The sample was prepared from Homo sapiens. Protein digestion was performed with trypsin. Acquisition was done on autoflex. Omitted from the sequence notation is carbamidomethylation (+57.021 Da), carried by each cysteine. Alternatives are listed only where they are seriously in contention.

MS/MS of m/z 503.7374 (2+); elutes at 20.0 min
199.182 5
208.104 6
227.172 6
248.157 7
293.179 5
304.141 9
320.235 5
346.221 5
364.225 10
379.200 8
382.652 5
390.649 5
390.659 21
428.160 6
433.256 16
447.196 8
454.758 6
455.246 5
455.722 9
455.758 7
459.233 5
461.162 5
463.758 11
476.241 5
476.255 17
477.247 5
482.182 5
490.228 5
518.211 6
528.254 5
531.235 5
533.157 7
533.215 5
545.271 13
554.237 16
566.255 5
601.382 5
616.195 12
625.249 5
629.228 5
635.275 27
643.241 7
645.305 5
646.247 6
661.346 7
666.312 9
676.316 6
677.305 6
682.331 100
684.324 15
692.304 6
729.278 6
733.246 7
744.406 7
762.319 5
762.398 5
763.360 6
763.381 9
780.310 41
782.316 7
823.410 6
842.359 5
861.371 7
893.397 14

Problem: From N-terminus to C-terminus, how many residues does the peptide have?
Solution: Peptide length = 8 residues.

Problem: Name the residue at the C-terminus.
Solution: It is lysine (K).

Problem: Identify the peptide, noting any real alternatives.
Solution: LLHS(ph)PMTK
P(correct): 99%
Alternatives: none found

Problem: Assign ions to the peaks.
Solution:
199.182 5 a(2)
208.104 6 ?
227.172 6 b(2)
248.157 7 y(2)
293.179 5 ?
304.141 9 ?
320.235 5 ?
346.221 5 b(3)-H2O
364.225 10 ?
379.200 8 y(3)
382.652 5 ?
390.649 5 ?
390.659 21 y(6)++
428.160 6 ?
433.256 16 b(4)-H3PO4
447.196 8 y(7)++
454.758 6 precursor-H3PO4++
455.246 5 ?
455.722 9 ?
455.758 7 ?
459.233 5 y(4)-NH3
461.162 5 ?
463.758 11 ?
476.241 5 ?
476.255 17 y(4)
477.247 5 ?
482.182 5 ?
490.228 5 ?
518.211 6 ?
528.254 5 ?
531.235 5 b(4)
533.157 7 int. HS(ph)PM
533.215 5 ?
545.271 13 y(5)-H3PO4
554.237 16 ?
566.255 5 ?
601.382 5 ?
616.195 12 ?
625.249 5 y(5)-H2O
629.228 5 ?
635.275 27 ?
643.241 7 y(5)
645.305 5 ?
646.247 6 ?
661.346 7 b(6)-H3PO4
666.312 9 ?
676.316 6 ?
677.305 6 ?
682.331 100 y(6)-H3PO4
684.324 15 ?
692.304 6 ?
729.278 6 ?
733.246 7 ?
744.406 7 ?
762.319 5 ?
762.398 5 b(7)-H3PO4
763.360 6 ?
763.381 9 ?
780.310 41 y(6)
782.316 7 ?
823.410 6 ?
842.359 5 b(7)-H2O
861.371 7 ?
893.397 14 y(7)